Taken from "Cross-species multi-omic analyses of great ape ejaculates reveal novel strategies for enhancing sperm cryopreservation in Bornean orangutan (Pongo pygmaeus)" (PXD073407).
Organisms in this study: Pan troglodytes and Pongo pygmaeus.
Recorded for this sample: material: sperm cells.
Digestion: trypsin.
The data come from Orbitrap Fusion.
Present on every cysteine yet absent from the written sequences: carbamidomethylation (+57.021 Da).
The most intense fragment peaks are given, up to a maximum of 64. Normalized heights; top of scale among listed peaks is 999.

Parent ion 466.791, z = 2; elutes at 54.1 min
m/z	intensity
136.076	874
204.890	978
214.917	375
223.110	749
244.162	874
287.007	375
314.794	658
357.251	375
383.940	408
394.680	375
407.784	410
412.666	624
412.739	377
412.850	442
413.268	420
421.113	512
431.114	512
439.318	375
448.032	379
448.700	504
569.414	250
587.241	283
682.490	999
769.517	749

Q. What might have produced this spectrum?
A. YSLVIIPK, probability 95%

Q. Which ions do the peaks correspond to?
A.
  136.076 imm. Y
  223.110 a2
  244.162 y2
  357.251 y3
  682.490 y6
  769.517 y7

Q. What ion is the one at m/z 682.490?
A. m/z 682.490: y6, the last 6 residues (LVIIPK), charge 1+.